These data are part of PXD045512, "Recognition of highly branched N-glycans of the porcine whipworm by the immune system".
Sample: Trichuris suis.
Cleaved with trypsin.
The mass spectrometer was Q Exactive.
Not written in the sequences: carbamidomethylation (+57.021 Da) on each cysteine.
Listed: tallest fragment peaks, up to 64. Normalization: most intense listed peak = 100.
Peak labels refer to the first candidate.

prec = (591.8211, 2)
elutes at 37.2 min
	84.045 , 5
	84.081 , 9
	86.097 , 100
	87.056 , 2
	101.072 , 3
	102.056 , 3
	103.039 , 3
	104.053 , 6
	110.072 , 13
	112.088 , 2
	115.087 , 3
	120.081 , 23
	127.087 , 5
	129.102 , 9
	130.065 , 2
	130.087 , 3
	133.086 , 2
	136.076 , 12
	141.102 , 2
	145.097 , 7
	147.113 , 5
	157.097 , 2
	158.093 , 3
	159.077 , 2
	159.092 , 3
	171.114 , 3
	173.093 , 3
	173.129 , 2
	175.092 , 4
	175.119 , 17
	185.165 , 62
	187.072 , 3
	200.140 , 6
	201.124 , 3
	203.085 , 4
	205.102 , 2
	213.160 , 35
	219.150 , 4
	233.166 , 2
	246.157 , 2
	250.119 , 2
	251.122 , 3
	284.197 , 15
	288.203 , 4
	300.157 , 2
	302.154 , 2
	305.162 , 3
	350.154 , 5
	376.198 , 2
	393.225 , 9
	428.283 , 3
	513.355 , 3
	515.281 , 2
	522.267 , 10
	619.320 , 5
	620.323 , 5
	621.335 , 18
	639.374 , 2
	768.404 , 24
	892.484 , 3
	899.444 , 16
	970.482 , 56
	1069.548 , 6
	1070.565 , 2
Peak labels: 84.045 is imm(E-H2O), 86.097 is imm(L/I), 102.056 is imm(E), 104.053 is imm(M), 112.088 is imm(R-NH3), 120.081 is imm(F), 158.093 is y1-NH3, 171.114 is internal-VA, 175.092 is internal-AM-CO, 175.119 is y1, 185.165 is a2, 203.085 is internal-AM, 213.160 is b2, 284.197 is b3, 300.157 is internal-VEA, 302.154 is internal-VAM, 305.162 is y2-NH3, 350.154 is internal-AMF, 376.198 is y3-NH3, 393.225 is y3, 522.267 is y4, 621.335 is y5, 768.404 is y6, 899.444 is y7, 970.482 is y8, 1069.548 is y9
Interpretation: IVAMFVEAFR (high)
Mods: none
Theoretical neutral mass: 1181.6267 Da
Backbone bonds with an ion: 8 of 9
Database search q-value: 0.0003
Protein match: glucuronosyltransferase (M513_02687, A0A085MH87)
Protein positions: 320-329
Species: Trichuris suis
Observed mass: 1181.628 Da
Order not fixed by the main ion series: A8-F9